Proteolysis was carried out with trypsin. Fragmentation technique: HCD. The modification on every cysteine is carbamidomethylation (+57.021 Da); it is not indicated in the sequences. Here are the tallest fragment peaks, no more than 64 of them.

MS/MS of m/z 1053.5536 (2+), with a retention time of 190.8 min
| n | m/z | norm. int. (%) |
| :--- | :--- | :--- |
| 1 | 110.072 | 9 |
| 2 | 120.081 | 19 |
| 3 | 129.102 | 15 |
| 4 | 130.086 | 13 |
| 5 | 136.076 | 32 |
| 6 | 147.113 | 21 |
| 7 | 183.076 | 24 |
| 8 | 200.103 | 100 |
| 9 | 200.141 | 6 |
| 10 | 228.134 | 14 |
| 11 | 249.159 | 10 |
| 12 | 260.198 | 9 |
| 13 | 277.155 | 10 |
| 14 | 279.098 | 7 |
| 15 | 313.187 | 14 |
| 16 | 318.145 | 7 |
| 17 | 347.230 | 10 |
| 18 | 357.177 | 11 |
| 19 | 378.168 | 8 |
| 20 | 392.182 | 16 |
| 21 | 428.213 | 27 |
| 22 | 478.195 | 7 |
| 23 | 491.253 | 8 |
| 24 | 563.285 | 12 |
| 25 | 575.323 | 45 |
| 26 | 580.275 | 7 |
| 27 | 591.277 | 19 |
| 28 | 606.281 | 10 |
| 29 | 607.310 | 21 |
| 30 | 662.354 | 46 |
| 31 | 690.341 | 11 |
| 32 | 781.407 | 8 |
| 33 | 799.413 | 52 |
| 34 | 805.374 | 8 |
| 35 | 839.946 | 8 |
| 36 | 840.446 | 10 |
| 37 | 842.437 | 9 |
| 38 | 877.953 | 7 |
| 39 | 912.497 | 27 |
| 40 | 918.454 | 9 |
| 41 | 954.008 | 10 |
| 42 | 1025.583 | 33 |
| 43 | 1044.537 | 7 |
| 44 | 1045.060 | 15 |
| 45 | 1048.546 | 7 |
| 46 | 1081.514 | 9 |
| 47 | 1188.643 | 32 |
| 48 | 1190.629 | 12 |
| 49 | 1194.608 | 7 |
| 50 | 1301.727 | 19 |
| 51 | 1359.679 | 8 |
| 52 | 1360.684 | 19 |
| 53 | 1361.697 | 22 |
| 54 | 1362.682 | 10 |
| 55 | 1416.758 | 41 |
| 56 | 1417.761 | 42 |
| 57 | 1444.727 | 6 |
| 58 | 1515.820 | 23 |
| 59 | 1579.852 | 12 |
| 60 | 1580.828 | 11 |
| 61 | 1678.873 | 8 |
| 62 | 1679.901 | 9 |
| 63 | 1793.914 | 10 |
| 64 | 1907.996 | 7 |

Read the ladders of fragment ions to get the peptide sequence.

A precursor at m/z 1053.5536 with charge 2+ means a neutral mass of 2105.093 Da.

y series, C-terminal residue first, counted from water plus a proton (19.018):
y1 147.113: +128.095 = K
y2 260.198: +113.085 = L/I
y3 347.230: +87.032 = S
y5 575.323: +228.093 = a gap, perhaps D + L/I, or E + V, or M + P, or N + N
y6 662.354: +87.031 = S
y7 799.413: +137.059 = H
y8 912.497: +113.084 = L/I
y9 1025.583: +113.086 = L/I
y10 1188.643: +163.060 = Y
y11 1301.727: +113.084 = L/I
y12 1416.758: +115.031 = D
y13 1515.820: +99.062 = V
y14 1678.873: +163.053 = Y
y15 1793.914: +115.041 = D
Difference between MH+ and the last y ion: 312.19 = tentatively R + R

b series, N-terminal residue first, counted from a proton (1.007):
b2 200.103: +199.096 = a gap, perhaps A + Q
b3 313.187: +113.084 = L/I
b4 428.213: +115.026 = D
b5 591.277: +163.064 = Y
b6 690.341: +99.064 = V
b7 805.374: +115.033 = D
b8 918.454: +113.080 = L/I
b9 1081.514: +163.060 = Y
b10 1194.608: +113.094 = L/I

Result: [gap 199.096]LDYVDLYLLHS[gap 228.093]SLK, incomplete where a mass is shown. Leu and Ile weigh the same, so both are written L.

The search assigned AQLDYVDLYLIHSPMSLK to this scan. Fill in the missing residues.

- AQ: calculated 199.096, observed 199.096
- PM: calculated 228.093, observed 228.093
Total: 2105.087 Da calculated, 2105.093 Da from the precursor.

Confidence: almost certain, 99%
Identified fragments: 110.072 imm(H) | 129.102 y1-H2O | 130.086 y1-NH3 | 136.076 imm(Y) | 147.113 y1 | 183.076 b2-NH3 | 200.103 b2 | 249.159 internal LY-CO | 260.198 y2 | 277.155 internal LY | 279.098 internal DY | 313.187 b3 | 347.230 y3 | 357.177 internal QLD | 378.168 internal DYV | 392.182 internal LDY | 428.213 b4 | 491.253 internal LDYV | 563.285 a5 | 575.323 y5 | 591.277 b5 | 662.354 y6 | 690.341 b6 | 781.407 y7-H2O | 799.413 y7 | 805.374 b7 | 839.946 y14 2+ | 840.446 y14 2+ 13C | 912.497 y8 | 918.454 b8 | 954.008 y16 2+ | 1025.583 y9 | 1044.537 precursor-H2O 2+ | 1081.514 b9 | 1188.643 y10 | 1194.608 b10 | 1301.727 y11 | 1416.758 y12 | 1417.761 y12 13C | 1515.820 y13 | 1678.873 y14 | 1793.914 y15